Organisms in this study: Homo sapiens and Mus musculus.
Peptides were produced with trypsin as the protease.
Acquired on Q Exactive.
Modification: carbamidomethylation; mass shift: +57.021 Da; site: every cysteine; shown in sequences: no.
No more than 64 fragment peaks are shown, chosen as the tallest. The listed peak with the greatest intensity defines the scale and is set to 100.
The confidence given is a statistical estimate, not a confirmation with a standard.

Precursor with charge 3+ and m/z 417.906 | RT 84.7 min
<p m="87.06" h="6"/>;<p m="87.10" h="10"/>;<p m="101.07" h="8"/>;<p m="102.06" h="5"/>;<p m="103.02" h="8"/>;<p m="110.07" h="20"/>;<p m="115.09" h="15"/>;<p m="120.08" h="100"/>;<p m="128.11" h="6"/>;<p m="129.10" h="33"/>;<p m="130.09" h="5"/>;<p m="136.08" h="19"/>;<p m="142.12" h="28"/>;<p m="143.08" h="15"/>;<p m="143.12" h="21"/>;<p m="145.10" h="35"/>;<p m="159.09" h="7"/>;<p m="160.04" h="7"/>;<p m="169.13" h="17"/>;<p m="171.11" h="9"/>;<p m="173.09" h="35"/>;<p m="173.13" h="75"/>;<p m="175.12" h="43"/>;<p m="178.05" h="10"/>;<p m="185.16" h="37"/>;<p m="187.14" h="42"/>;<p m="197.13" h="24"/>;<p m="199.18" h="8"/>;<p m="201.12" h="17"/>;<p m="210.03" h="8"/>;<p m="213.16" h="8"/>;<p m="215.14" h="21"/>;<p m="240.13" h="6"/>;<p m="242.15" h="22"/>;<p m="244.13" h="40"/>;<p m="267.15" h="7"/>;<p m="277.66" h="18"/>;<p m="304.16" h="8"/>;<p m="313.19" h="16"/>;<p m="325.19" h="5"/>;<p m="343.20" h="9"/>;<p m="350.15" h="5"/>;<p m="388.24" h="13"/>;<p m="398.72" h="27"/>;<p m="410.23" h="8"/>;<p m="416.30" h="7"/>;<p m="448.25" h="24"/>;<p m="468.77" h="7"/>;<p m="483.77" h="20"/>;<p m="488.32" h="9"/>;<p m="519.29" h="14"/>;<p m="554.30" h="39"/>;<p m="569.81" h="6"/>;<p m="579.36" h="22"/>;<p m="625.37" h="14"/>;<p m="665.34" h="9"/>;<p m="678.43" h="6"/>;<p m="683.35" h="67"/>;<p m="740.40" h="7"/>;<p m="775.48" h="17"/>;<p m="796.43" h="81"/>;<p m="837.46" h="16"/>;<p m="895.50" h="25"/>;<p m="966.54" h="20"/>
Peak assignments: [(102.06, "Imm-E"), (110.07, "Imm-H"), (175.12, "y1"), (187.14, "a2"), (197.13, "b2-H2O"), (215.14, "b2"), (242.15, "int(AAV)"), (244.13, "int(TAA)"), (277.66, "y4++"), (304.16, "y2"), (343.20, "int(TAAV)"), (398.72, "y6++"), (448.25, "y7++"), (483.77, "y8++"), (519.29, "y9++"), (554.30, "y4"), (569.81, "y10++"), (665.34, "y5-H2O"), (683.35, "y5"), (796.43, "y6"), (895.50, "y7"), (966.54, "y8")]
Peptide candidates:
* ITAAVIEHLER (confident)
Chemical formula: C55H94N16O17 | Monoisotopic mass: 1250.6983 Da | Bond coverage: 9 of 10 | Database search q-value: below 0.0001 | Source protein: Glutamyl-tRNA(Gln) amidotransferase subunit C, mitochondrial (GATC, O43716) | Species: Homo sapiens | Observed mass: 1250.696 Da | Order not shown by the fragments: H8-L9
Looks chimeric with: SLLVPDHVITR [z=3] - b2 201.12, y4 488.32, y5 625.37, y6 740.40, y7 837.46